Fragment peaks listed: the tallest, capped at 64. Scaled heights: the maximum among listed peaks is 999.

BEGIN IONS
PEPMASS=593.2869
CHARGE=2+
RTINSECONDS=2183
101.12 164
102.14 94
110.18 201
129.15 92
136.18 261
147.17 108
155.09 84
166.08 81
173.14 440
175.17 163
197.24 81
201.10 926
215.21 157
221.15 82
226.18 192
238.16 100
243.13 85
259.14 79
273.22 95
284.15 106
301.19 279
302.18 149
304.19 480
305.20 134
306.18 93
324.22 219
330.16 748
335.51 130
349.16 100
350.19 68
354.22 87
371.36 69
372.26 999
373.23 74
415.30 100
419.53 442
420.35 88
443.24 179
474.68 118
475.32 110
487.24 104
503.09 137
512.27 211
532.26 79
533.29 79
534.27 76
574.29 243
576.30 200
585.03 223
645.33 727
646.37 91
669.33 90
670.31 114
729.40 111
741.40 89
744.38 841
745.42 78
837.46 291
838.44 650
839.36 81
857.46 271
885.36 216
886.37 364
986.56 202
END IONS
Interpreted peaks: 110.18 imm H, 175.17 y1, 221.15 b2, 304.19 y2, 349.16 b3, 419.53 y7²⁺, 532.26 y4, 669.33 y5, 837.46 y7
Leading candidate: YGQPAHLDER
Assignment confidence: high, 99%
Modified residues: none
Elemental formula: C51H76N16O17
Calculated monoisotopic mass: 1184.5574 Da
Intensity explained: 14%
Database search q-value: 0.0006
Observed mass: 1184.559 Da
Residues the ladder does not order: Y1-G2, P4-A5, L7-D8

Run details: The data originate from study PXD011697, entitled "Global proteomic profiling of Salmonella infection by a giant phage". Sample organism: Salmonella phage SPN3US. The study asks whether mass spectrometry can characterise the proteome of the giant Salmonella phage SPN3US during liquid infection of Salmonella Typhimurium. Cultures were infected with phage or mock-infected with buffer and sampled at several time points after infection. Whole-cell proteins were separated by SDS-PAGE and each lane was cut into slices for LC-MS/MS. Conditions of this sample: material: cells; medium: M9CA medium with glucose. The proteins had been digested by trypsin. The data come from Orbitrap Fusion Lumos. Fragment m/z values are accurate only to about 0.5.